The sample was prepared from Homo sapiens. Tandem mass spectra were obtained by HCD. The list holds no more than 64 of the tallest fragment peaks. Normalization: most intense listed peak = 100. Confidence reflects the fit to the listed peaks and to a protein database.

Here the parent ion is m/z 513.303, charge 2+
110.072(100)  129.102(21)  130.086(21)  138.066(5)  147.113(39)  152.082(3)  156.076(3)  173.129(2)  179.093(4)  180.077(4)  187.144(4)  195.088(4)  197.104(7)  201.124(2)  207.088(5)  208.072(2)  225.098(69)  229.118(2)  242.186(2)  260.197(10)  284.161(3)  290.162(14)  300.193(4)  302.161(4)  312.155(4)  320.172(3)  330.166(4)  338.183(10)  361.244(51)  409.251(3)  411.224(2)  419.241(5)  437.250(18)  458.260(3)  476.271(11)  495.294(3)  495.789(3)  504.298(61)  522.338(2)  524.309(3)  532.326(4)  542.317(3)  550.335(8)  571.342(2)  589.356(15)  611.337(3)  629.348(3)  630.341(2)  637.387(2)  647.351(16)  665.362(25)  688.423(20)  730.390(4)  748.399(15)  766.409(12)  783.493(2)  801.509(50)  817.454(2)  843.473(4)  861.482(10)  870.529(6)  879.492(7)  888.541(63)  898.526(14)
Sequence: HSLVIDTLK
Probability: 99%
Theoretical neutral mass: 1024.5917 Da
Bonds covered: 8 of 8
Protein's organism: Homo sapiens
Precursor neutral mass: 1024.591 Da
Labelled peaks:
imm(H)	110.072
b2	225.098
y8	888.541
parent-H2O++	504.298
y3	361.244
y7	801.509
y1	147.113
b6	665.362
y1-H2O	129.102
y1-NH3	130.086
y6	688.423
b4	437.250
b6-H2O	647.351
y5	589.356
b7-H2O	748.399
b7	766.409
y4	476.271
b8-H2O	861.482
b3	338.183
y2	260.197
b5	550.335
a2	197.104
b8	879.492
y8-H2O	870.529
b2-H2O	207.088
b4-H2O	419.241
int. IDT-H2O	312.155
b5-H2O	532.326
int. SLV	300.193
int. IDT	330.166
b3-H2O	320.172
y4-H2O	458.260
a5	522.338
y2-H2O	242.186
int. ID	229.118
int. SL	201.124
y5-H2O	571.342
int. SL-CO	173.129
y7-H2O	783.493